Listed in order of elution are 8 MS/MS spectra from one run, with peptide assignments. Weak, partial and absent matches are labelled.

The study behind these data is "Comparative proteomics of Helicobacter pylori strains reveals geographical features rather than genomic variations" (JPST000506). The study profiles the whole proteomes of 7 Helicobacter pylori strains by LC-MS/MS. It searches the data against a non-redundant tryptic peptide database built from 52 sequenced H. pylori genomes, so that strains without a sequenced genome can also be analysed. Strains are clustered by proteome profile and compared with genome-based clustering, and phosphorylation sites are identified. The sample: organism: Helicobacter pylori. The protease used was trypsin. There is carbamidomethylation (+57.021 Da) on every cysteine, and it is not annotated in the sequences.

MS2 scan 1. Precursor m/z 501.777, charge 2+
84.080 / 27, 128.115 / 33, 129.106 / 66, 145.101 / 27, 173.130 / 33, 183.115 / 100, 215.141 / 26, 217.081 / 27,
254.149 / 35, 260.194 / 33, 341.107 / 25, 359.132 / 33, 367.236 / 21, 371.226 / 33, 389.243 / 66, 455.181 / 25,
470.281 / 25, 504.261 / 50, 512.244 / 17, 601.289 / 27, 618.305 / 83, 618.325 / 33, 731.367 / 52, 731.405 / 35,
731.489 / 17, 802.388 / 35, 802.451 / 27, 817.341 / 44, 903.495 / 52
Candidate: VTALNN[Deamidated]ELK 90% or VTALN[Deamidated]NELK 5%
These differ only in where the modification sits.
Explained intensity: 62% | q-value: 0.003 | Measured neutral mass: 1001.539 Da
Peaks accounted for (best match):
84.080 / 27 = immonium K-NH3, 128.115 / 33 = unassigned, 129.106 / 66 = y(1)-H2O, 145.101 / 27 = unassigned, 173.130 / 33 = a(2), 183.115 / 100 = b(2)-H2O, 215.141 / 26 = unassigned, 217.081 / 27 = unassigned,
254.149 / 35 = b(3)-H2O, 260.194 / 33 = y(2), 341.107 / 25 = unassigned, 359.132 / 33 = unassigned, 367.236 / 21 = b(4)-H2O, 371.226 / 33 = y(3)-H2O, 389.243 / 66 = y(3), 455.181 / 25 = unassigned,
470.281 / 25 = unassigned, 504.261 / 50 = y(4), 512.244 / 17 = unassigned, 601.289 / 27 = y(5)-NH3, 618.305 / 83 = y(5), 618.325 / 33 = unassigned, 731.367 / 52 = unassigned, 731.405 / 35 = y(6),
731.489 / 17 = unassigned, 802.388 / 35 = unassigned, 802.451 / 27 = y(7), 817.341 / 44 = unassigned, 903.495 / 52 = y(8)

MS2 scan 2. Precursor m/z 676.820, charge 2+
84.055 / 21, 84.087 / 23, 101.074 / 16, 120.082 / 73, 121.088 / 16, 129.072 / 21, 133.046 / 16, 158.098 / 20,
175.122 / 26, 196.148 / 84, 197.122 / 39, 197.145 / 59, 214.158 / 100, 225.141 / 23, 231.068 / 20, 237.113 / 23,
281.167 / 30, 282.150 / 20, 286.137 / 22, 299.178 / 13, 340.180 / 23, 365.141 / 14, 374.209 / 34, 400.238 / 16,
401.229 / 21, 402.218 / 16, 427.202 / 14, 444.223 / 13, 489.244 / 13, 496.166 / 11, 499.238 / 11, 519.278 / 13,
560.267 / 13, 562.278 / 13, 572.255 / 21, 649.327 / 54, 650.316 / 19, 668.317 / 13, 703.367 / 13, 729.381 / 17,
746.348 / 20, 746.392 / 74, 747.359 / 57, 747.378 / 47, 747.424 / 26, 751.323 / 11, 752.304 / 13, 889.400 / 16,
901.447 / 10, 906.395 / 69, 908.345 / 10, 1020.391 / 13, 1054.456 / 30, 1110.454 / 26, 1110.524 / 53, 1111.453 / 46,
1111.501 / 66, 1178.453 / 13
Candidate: QIGFCPSTSQAR with an M+1 precursor 80%
Measured neutral mass: 1351.625 Da (M+1 peak)
Peaks accounted for:
84.055 / 21 = unassigned, 84.087 / 23 = unassigned, 101.074 / 16 = a(1), 120.082 / 73 = immonium F, 121.088 / 16 = immonium F isotope, 129.072 / 21 = unassigned, 133.046 / 16 = immonium C(cam), 158.098 / 20 = y(1)-NH3,
175.122 / 26 = y(1), 196.148 / 84 = unassigned, 197.122 / 39 = unassigned, 197.145 / 59 = unassigned, 214.158 / 100 = a(2), 225.141 / 23 = unassigned, 231.068 / 20 = unassigned, 237.113 / 23 = unassigned,
281.167 / 30 = b(3)-H2O, 282.150 / 20 = b(3)-NH3, 286.137 / 22 = internal-PST, 299.178 / 13 = b(3), 340.180 / 23 = unassigned, 365.141 / 14 = unassigned, 374.209 / 34 = y(3), 400.238 / 16 = unassigned,
401.229 / 21 = unassigned, 402.218 / 16 = unassigned, 427.202 / 14 = unassigned, 444.223 / 13 = y(4)-NH3, 489.244 / 13 = unassigned, 496.166 / 11 = unassigned, 499.238 / 11 = unassigned, 519.278 / 13 = unassigned,
560.267 / 13 = unassigned, 562.278 / 13 = y(5), 572.255 / 21 = unassigned, 649.327 / 54 = y(6), 650.316 / 19 = unassigned, 668.317 / 13 = unassigned, 703.367 / 13 = unassigned, 729.381 / 17 = y(7)-NH3,
746.348 / 20 = unassigned, 746.392 / 74 = y(7), 747.359 / 57 = unassigned, 747.378 / 47 = unassigned, 747.424 / 26 = unassigned, 751.323 / 11 = unassigned, 752.304 / 13 = unassigned, 889.400 / 16 = y(8)-NH3,
901.447 / 10 = unassigned, 906.395 / 69 = y(8), 908.345 / 10 = unassigned, 1020.391 / 13 = unassigned, 1054.456 / 30 = unassigned, 1110.454 / 26 = unassigned, 1110.524 / 53 = y(10), 1111.453 / 46 = unassigned,
1111.501 / 66 = unassigned, 1178.453 / 13 = unassigned

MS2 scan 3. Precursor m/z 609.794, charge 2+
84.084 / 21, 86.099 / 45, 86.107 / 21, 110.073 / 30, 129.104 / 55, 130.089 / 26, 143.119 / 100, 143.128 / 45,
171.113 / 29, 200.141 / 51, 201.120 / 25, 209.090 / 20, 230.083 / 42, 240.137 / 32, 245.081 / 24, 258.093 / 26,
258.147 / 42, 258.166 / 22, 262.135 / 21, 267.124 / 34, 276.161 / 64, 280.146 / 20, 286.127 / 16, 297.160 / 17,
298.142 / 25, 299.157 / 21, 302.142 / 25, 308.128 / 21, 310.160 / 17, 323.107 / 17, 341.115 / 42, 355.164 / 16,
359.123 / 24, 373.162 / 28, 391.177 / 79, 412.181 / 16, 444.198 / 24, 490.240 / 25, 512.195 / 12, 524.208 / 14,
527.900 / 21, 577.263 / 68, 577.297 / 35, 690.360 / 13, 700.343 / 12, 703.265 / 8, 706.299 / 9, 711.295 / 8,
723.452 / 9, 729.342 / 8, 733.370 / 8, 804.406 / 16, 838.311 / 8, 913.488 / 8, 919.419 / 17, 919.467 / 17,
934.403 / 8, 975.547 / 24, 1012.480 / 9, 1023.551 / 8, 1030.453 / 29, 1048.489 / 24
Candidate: GIEDNISVDEK 99%
Explained intensity: 43% | Measured neutral mass: 1217.573 Da | Cleavage: one end was not made by the enzyme
Peaks accounted for:
84.084 / 21 = unassigned, 86.099 / 45 = immonium L/I, 86.107 / 21 = unassigned, 110.073 / 30 = unassigned, 129.104 / 55 = y(1)-H2O, 130.089 / 26 = y(1)-NH3, 143.119 / 100 = a(2), 143.128 / 45 = unassigned,
171.113 / 29 = b(2), 200.141 / 51 = unassigned, 201.120 / 25 = unassigned, 209.090 / 20 = unassigned, 230.083 / 42 = unassigned, 240.137 / 32 = unassigned, 245.081 / 24 = unassigned, 258.093 / 26 = unassigned,
258.147 / 42 = y(2)-H2O, 258.166 / 22 = unassigned, 262.135 / 21 = unassigned, 267.124 / 34 = unassigned, 276.161 / 64 = y(2), 280.146 / 20 = y(5)-H2O++, 286.127 / 16 = unassigned, 297.160 / 17 = unassigned,
298.142 / 25 = unassigned, 299.157 / 21 = unassigned, 302.142 / 25 = unassigned, 308.128 / 21 = unassigned, 310.160 / 17 = unassigned, 323.107 / 17 = unassigned, 341.115 / 42 = unassigned, 355.164 / 16 = unassigned,
359.123 / 24 = internal-EDN, 373.162 / 28 = y(3)-H2O, 391.177 / 79 = y(3), 412.181 / 16 = unassigned, 444.198 / 24 = unassigned, 490.240 / 25 = y(4), 512.195 / 12 = b(5)-NH3, 524.208 / 14 = unassigned,
527.900 / 21 = unassigned, 577.263 / 68 = unassigned, 577.297 / 35 = y(5), 690.360 / 13 = y(6), 700.343 / 12 = unassigned, 703.265 / 8 = unassigned, 706.299 / 9 = unassigned, 711.295 / 8 = unassigned,
723.452 / 9 = unassigned, 729.342 / 8 = b(7), 733.370 / 8 = unassigned, 804.406 / 16 = y(7), 838.311 / 8 = unassigned, 913.488 / 8 = unassigned, 919.419 / 17 = y(8), 919.467 / 17 = unassigned,
934.403 / 8 = unassigned, 975.547 / 24 = unassigned, 1012.480 / 9 = unassigned, 1023.551 / 8 = unassigned, 1030.453 / 29 = y(9)-H2O, 1048.489 / 24 = y(9)

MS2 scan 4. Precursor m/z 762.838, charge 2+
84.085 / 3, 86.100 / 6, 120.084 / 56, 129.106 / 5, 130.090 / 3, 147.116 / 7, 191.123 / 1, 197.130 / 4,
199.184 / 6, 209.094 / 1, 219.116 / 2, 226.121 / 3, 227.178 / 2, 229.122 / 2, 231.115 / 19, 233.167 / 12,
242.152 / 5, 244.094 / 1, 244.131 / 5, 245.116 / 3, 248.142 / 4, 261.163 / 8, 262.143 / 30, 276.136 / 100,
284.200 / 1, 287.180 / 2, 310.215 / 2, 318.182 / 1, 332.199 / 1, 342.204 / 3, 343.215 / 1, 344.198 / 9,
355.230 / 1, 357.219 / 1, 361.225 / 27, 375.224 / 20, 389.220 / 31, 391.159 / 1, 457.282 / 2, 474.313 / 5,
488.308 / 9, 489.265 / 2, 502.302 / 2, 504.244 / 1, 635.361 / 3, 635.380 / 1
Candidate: ELCDELGM[Oxidation]ANIDK with an M+1 precursor 80%
Measured neutral mass: 1523.661 Da (M+1 peak)
Peaks accounted for:
84.085 / 3 = unassigned, 86.100 / 6 = unassigned, 120.084 / 56 = unassigned, 129.106 / 5 = y(1)-H2O, 130.090 / 3 = y(1)-NH3, 147.116 / 7 = y(1), 191.123 / 1 = unassigned, 197.130 / 4 = unassigned,
199.184 / 6 = unassigned, 209.094 / 1 = unassigned, 219.116 / 2 = unassigned, 226.121 / 3 = unassigned, 227.178 / 2 = unassigned, 229.122 / 2 = unassigned, 231.115 / 19 = unassigned, 233.167 / 12 = unassigned,
242.152 / 5 = unassigned, 244.094 / 1 = unassigned, 244.131 / 5 = y(2)-H2O, 245.116 / 3 = y(2)-NH3, 248.142 / 4 = unassigned, 261.163 / 8 = unassigned, 262.143 / 30 = y(2), 276.136 / 100 = unassigned,
284.200 / 1 = unassigned, 287.180 / 2 = unassigned, 310.215 / 2 = unassigned, 318.182 / 1 = unassigned, 332.199 / 1 = unassigned, 342.204 / 3 = unassigned, 343.215 / 1 = unassigned, 344.198 / 9 = unassigned,
355.230 / 1 = unassigned, 357.219 / 1 = y(3)-H2O, 361.225 / 27 = unassigned, 375.224 / 20 = y(3), 389.220 / 31 = unassigned, 391.159 / 1 = unassigned, 457.282 / 2 = unassigned, 474.313 / 5 = unassigned,
488.308 / 9 = unassigned, 489.265 / 2 = y(4), 502.302 / 2 = unassigned, 504.244 / 1 = unassigned, 635.361 / 3 = unassigned, 635.380 / 1 = unassigned

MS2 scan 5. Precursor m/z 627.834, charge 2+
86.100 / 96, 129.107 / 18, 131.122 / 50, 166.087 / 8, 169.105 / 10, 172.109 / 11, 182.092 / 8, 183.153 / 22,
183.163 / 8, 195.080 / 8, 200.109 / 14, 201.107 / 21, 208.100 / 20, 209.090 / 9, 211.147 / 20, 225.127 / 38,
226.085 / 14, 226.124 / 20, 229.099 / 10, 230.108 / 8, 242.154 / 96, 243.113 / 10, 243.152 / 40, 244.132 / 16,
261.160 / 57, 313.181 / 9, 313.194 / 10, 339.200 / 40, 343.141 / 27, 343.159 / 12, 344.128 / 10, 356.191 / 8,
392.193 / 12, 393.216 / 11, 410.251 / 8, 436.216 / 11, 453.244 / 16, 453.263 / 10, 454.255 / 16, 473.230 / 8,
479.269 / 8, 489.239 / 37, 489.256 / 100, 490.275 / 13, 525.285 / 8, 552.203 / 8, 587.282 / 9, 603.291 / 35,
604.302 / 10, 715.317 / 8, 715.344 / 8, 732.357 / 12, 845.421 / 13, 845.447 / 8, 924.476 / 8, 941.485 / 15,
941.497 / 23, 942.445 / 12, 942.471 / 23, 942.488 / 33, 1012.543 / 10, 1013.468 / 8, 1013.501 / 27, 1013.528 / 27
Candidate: IQAPLQ[Deamidated]NPMNK 60% or IQAPLQN[Deamidated]PMNK 35%
These differ only in where the modification sits.
Measured neutral mass: 1253.653 Da
Peaks accounted for (best match):
86.100 / 96 = unassigned, 129.107 / 18 = unassigned, 131.122 / 50 = unassigned, 166.087 / 8 = unassigned, 169.105 / 10 = unassigned, 172.109 / 11 = unassigned, 182.092 / 8 = unassigned, 183.153 / 22 = unassigned,
183.163 / 8 = unassigned, 195.080 / 8 = unassigned, 200.109 / 14 = unassigned, 201.107 / 21 = unassigned, 208.100 / 20 = unassigned, 209.090 / 9 = unassigned, 211.147 / 20 = unassigned, 225.127 / 38 = b(2)-NH3,
226.085 / 14 = unassigned, 226.124 / 20 = unassigned, 229.099 / 10 = unassigned, 230.108 / 8 = unassigned, 242.154 / 96 = b(2), 243.113 / 10 = unassigned, 243.152 / 40 = unassigned, 244.132 / 16 = y(2)-NH3,
261.160 / 57 = y(2), 313.181 / 9 = b(3), 313.194 / 10 = unassigned, 339.200 / 40 = unassigned, 343.141 / 27 = internal-NPM, 343.159 / 12 = unassigned, 344.128 / 10 = unassigned, 356.191 / 8 = unassigned,
392.193 / 12 = y(3), 393.216 / 11 = b(4)-NH3, 410.251 / 8 = b(4), 436.216 / 11 = unassigned, 453.244 / 16 = unassigned, 453.263 / 10 = unassigned, 454.255 / 16 = unassigned, 473.230 / 8 = unassigned,
479.269 / 8 = unassigned, 489.239 / 37 = unassigned, 489.256 / 100 = y(4), 490.275 / 13 = unassigned, 525.285 / 8 = unassigned, 552.203 / 8 = unassigned, 587.282 / 9 = unassigned, 603.291 / 35 = y(5),
604.302 / 10 = y(5) isotope, 715.317 / 8 = y(6)-NH3, 715.344 / 8 = unassigned, 732.357 / 12 = y(6), 845.421 / 13 = y(7), 845.447 / 8 = b(8)-H2O, 924.476 / 8 = unassigned, 941.485 / 15 = unassigned,
941.497 / 23 = unassigned, 942.445 / 12 = unassigned, 942.471 / 23 = y(8), 942.488 / 33 = unassigned, 1012.543 / 10 = unassigned, 1013.468 / 8 = unassigned, 1013.501 / 27 = y(9), 1013.528 / 27 = unassigned

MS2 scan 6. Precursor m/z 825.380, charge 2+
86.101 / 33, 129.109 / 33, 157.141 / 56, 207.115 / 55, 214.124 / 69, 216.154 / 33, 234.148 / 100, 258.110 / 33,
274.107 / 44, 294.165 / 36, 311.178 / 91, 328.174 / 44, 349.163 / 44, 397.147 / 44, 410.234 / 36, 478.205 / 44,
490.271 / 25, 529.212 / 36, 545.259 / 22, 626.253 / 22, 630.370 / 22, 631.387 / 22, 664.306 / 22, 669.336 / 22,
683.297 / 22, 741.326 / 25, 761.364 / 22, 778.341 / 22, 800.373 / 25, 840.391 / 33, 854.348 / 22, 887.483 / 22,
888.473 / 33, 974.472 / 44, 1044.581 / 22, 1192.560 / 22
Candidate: ALSGESMPVNVSEN[Deamidated]SK 98%
Explained intensity: 34% | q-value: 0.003 | Measured neutral mass: 1648.745 Da
Peaks accounted for:
86.101 / 33 = unassigned, 129.109 / 33 = unassigned, 157.141 / 56 = unassigned, 207.115 / 55 = unassigned, 214.124 / 69 = unassigned, 216.154 / 33 = unassigned, 234.148 / 100 = y(2), 258.110 / 33 = unassigned,
274.107 / 44 = unassigned, 294.165 / 36 = unassigned, 311.178 / 91 = b(4)-H2O, 328.174 / 44 = unassigned, 349.163 / 44 = y(3), 397.147 / 44 = unassigned, 410.234 / 36 = internal-PVNV, 478.205 / 44 = y(4),
490.271 / 25 = unassigned, 529.212 / 36 = unassigned, 545.259 / 22 = b(6), 626.253 / 22 = unassigned, 630.370 / 22 = unassigned, 631.387 / 22 = unassigned, 664.306 / 22 = y(6), 669.336 / 22 = unassigned,
683.297 / 22 = unassigned, 741.326 / 25 = unassigned, 761.364 / 22 = unassigned, 778.341 / 22 = y(7), 800.373 / 25 = unassigned, 840.391 / 33 = unassigned, 854.348 / 22 = unassigned, 887.483 / 22 = unassigned,
888.473 / 33 = unassigned, 974.472 / 44 = y(9), 1044.581 / 22 = unassigned, 1192.560 / 22 = y(11)

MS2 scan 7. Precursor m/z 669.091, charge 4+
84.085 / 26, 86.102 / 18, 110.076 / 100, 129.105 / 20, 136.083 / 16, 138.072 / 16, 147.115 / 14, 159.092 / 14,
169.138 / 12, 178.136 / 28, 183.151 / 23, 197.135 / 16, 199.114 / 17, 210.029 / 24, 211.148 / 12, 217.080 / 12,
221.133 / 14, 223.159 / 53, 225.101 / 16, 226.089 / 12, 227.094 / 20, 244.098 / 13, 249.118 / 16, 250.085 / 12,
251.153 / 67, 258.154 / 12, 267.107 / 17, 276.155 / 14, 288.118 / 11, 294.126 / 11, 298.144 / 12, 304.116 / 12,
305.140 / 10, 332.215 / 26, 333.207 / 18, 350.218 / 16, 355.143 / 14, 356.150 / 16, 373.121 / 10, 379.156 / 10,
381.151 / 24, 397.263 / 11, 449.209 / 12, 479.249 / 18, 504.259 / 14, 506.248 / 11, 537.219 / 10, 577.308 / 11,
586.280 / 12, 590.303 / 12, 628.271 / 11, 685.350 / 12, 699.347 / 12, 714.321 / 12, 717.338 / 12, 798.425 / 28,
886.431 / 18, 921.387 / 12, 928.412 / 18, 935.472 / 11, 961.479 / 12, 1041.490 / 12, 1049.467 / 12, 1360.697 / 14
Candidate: HLVEYGVHQDVTPIATNTDGQHLK with an M+1 precursor 60% or HLVEYGVHQDVTPIATN[Deamidated]TDGQHLK 10% or HLVEYGVHQDVTPIATNTDGQ[Deamidated]HLK 5%
Measured neutral mass: 2672.335 Da (M+1 peak)
Peaks accounted for (best match):
84.085 / 26 = unassigned, 86.102 / 18 = unassigned, 110.076 / 100 = a(1), 129.105 / 20 = y(1)-H2O, 136.083 / 16 = unassigned, 138.072 / 16 = unassigned, 147.115 / 14 = y(1), 159.092 / 14 = unassigned,
169.138 / 12 = unassigned, 178.136 / 28 = unassigned, 183.151 / 23 = unassigned, 197.135 / 16 = unassigned, 199.114 / 17 = unassigned, 210.029 / 24 = unassigned, 211.148 / 12 = unassigned, 217.080 / 12 = unassigned,
221.133 / 14 = unassigned, 223.159 / 53 = a(2), 225.101 / 16 = unassigned, 226.089 / 12 = unassigned, 227.094 / 20 = unassigned, 244.098 / 13 = unassigned, 249.118 / 16 = unassigned, 250.085 / 12 = unassigned,
251.153 / 67 = b(2), 258.154 / 12 = unassigned, 267.107 / 17 = unassigned, 276.155 / 14 = unassigned, 288.118 / 11 = unassigned, 294.126 / 11 = unassigned, 298.144 / 12 = unassigned, 304.116 / 12 = unassigned,
305.140 / 10 = unassigned, 332.215 / 26 = b(3)-H2O, 333.207 / 18 = unassigned, 350.218 / 16 = b(3), 355.143 / 14 = unassigned, 356.150 / 16 = unassigned, 373.121 / 10 = unassigned, 379.156 / 10 = unassigned,
381.151 / 24 = internal-HQD, 397.263 / 11 = y(3), 449.209 / 12 = internal-VEYG, 479.249 / 18 = b(4), 504.259 / 14 = unassigned, 506.248 / 11 = unassigned, 537.219 / 10 = unassigned, 577.308 / 11 = unassigned,
586.280 / 12 = unassigned, 590.303 / 12 = y(11)-H2O++, 628.271 / 11 = unassigned, 685.350 / 12 = unassigned, 699.347 / 12 = b(6), 714.321 / 12 = unassigned, 717.338 / 12 = unassigned, 798.425 / 28 = b(7),
886.431 / 18 = unassigned, 921.387 / 12 = unassigned, 928.412 / 18 = unassigned, 935.472 / 11 = b(8), 961.479 / 12 = unassigned, 1041.490 / 12 = unassigned, 1049.467 / 12 = unassigned, 1360.697 / 14 = b(12)-H2O

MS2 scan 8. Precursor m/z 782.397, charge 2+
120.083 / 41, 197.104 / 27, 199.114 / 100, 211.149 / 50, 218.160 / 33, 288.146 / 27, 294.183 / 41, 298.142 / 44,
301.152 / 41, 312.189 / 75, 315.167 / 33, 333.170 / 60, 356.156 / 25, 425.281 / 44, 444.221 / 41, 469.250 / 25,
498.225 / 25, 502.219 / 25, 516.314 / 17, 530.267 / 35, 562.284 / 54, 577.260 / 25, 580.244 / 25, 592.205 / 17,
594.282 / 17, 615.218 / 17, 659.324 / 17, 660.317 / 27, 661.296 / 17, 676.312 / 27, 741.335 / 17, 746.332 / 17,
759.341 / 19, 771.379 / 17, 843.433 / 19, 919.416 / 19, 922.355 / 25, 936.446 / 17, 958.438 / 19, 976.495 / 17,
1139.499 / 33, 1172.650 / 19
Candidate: TPLLYGGSVNTQN[Deamidated]AK 50% or TPLLYGGSVNTQ[Deamidated]NAK 20%
These differ only in where the modification sits.
Measured neutral mass: 1562.779 Da
Peaks accounted for (best match):
120.083 / 41 = unassigned, 197.104 / 27 = unassigned, 199.114 / 100 = b(2), 211.149 / 50 = unassigned, 218.160 / 33 = unassigned, 288.146 / 27 = unassigned, 294.183 / 41 = b(3)-H2O, 298.142 / 44 = unassigned,
301.152 / 41 = internal-SVN, 312.189 / 75 = b(3), 315.167 / 33 = y(3)-H2O, 333.170 / 60 = y(3), 356.156 / 25 = unassigned, 425.281 / 44 = b(4), 444.221 / 41 = y(4)-NH3, 469.250 / 25 = unassigned,
498.225 / 25 = unassigned, 502.219 / 25 = unassigned, 516.314 / 17 = unassigned, 530.267 / 35 = unassigned, 562.284 / 54 = y(5), 577.260 / 25 = unassigned, 580.244 / 25 = unassigned, 592.205 / 17 = unassigned,
594.282 / 17 = unassigned, 615.218 / 17 = unassigned, 659.324 / 17 = y(6)-NH3, 660.317 / 27 = unassigned, 661.296 / 17 = unassigned, 676.312 / 27 = y(6), 741.335 / 17 = unassigned, 746.332 / 17 = unassigned,
759.341 / 19 = unassigned, 771.379 / 17 = b(8)-H2O, 843.433 / 19 = unassigned, 919.416 / 19 = y(9), 922.355 / 25 = unassigned, 936.446 / 17 = unassigned, 958.438 / 19 = y(10)-H2O, 976.495 / 17 = y(10),
1139.499 / 33 = y(11), 1172.650 / 19 = unassigned